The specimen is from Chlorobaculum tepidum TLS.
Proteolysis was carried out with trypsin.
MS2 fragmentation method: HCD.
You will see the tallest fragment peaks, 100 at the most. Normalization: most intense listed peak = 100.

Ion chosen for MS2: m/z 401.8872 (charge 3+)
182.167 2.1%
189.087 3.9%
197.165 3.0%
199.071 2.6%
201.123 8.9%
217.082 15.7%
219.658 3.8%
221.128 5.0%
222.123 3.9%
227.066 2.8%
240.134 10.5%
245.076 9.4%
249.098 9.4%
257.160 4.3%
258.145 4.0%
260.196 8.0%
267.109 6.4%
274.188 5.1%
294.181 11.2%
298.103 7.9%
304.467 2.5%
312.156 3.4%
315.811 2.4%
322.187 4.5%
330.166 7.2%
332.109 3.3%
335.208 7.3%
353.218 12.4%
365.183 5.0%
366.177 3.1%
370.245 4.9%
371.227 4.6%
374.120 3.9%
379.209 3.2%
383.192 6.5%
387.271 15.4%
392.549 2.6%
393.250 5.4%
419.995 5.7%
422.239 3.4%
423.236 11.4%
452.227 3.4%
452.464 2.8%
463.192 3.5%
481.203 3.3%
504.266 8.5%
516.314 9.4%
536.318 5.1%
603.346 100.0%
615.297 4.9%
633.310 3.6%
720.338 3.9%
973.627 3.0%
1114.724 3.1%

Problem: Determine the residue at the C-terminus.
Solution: Lysine [K].

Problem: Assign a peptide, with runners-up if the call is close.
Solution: EKLISEDELK, 0.99

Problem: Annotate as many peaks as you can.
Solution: 240.134 [b2-H2O], 258.145 [b2], 260.196 [y2], 353.218 [b3-H2O], 371.227 [b3], 504.266 [y4], 615.297 [y5-H2O], 633.310 [y5], 720.338 [y6]

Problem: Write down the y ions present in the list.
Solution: y2, y4, y5 and y6.

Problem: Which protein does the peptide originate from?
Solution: Ribosome-recycling factor (frr, Q8KC49), residues 146 to 155.

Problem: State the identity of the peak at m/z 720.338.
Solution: The peak at m/z 720.338 is assigned to y6, which represents the last 6 residues (SEDELK), charge 1+.